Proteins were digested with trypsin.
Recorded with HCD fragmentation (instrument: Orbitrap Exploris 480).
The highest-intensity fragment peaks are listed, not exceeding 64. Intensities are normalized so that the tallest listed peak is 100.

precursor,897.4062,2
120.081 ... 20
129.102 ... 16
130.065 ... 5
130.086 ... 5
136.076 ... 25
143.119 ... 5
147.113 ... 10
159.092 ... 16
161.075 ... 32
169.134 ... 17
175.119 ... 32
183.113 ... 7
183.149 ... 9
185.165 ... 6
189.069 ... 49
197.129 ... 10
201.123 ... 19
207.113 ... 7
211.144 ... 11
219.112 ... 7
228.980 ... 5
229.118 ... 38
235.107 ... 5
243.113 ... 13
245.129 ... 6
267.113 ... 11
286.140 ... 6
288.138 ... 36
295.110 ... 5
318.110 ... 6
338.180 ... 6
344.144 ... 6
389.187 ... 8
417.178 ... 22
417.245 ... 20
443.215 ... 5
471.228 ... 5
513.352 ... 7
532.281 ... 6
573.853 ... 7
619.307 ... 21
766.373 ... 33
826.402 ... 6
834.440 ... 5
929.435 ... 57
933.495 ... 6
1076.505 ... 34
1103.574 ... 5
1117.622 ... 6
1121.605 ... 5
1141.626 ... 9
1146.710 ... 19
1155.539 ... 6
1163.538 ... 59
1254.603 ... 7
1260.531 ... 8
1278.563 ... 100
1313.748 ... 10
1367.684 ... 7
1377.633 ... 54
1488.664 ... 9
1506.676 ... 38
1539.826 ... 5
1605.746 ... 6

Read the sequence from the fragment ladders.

For precursor m/z 897.4062 and charge 2+: neutral mass 1792.798 Da.

With water plus a proton (19.018) as the starting point, the y ladder from the C-terminus reads:
y1 175.119: +156.101 = R
y3 417.245: +242.126 = a gap, perhaps E + L/I, or K + N
y5 619.307: +202.062 = a gap, perhaps A + M, or D + S
y6 766.373: +147.066 = F
y7 929.435: +163.062 = Y
y8 1076.505: +147.070 = F
y9 1163.538: +87.033 = S
y10 1278.563: +115.025 = D
y11 1377.633: +99.070 = V
y12 1506.676: +129.043 = E
y13 1605.746: +99.070 = V
What is left from the last y ion to MH+: 188.06 = a gap, perhaps G + M

The b series goes from the N-terminus, and its starting value is a proton (1.007):
b2 189.069: +188.062 = a gap, perhaps G + M, or S + T
b3 288.138: +99.069 = V
b4 417.178: +129.040 = E

These steps get as far as [188.062]VEVDSFYF[202.062][242.126]R, leaving the gaps open.

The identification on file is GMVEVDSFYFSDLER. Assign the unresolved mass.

188.062 Da is GM, whose residues add up to 188.062.
202.062 Da is SD, whose residues add up to 202.059.
242.126 Da is LE, whose residues add up to 242.127.
Its calculated mass is 1792.798 Da, and the precursor gives 1792.798.

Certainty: 99%
Peak assignments: 120.081 imm(F), 136.076 imm(Y), 161.075 a2+, 175.119 y1+, 189.069 b2+, 201.123 internal VE-CO, 207.113 internal SF-CO, 229.118 internal VE, 235.107 internal SF, 288.138 b3+, 344.144 internal EVD, 389.187 a4+, 417.178 b4+, 417.245 y3+, 443.215 internal VEVD, 619.307 y5+, 766.373 y6+, 929.435 y7+, 1076.505 y8+, 1163.538 y9+, 1278.563 y10+, 1377.633 y11+, 1488.664 y12-H2O+, 1506.676 y12+, 1605.746 y13+